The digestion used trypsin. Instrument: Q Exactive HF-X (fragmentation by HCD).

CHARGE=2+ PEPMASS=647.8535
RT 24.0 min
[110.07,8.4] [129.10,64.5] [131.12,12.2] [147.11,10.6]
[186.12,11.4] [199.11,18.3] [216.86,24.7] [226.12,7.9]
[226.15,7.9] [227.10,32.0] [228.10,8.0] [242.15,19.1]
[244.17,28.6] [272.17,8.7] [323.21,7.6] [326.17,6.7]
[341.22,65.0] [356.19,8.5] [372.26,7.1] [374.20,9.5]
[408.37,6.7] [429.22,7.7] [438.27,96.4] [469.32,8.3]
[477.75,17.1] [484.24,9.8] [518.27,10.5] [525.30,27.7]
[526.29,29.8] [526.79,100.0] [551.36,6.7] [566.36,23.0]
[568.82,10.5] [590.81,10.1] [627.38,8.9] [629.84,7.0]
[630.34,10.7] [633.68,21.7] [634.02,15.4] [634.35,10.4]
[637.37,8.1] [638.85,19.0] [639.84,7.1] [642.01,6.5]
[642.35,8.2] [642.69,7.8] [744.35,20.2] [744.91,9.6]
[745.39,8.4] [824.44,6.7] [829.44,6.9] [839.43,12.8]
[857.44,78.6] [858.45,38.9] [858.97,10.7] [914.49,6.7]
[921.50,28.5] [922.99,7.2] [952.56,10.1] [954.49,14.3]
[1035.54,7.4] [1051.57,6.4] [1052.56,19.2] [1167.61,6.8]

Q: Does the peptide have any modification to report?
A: No modifications to list.

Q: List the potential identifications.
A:
#1 KGTSPGSELPPPK, high

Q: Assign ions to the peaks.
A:
y1 147.11
y2 244.17
y3 341.22
y4 438.27
y5 551.36
y9 921.50
b2 186.12
b4 374.20
b8 744.35
b9 857.44
b9^2+ 429.22
b10 954.49
b10^2+ 477.75
y1-H2O 129.10
y2-H2O 226.15
y3-H2O 323.21
b4-H2O 356.19
b9-H2O 839.43
a9 829.44
precursor-H2O^2+ 638.85
internal-PGSEL 484.24

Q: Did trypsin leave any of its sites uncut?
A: Count: 1. Location: after K1.

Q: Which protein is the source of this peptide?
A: Protein PRRC2A (Prrc2a, Q7TSC1), residues 375 to 387.

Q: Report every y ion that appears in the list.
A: y1, y2, y3, y4, y5 and y9.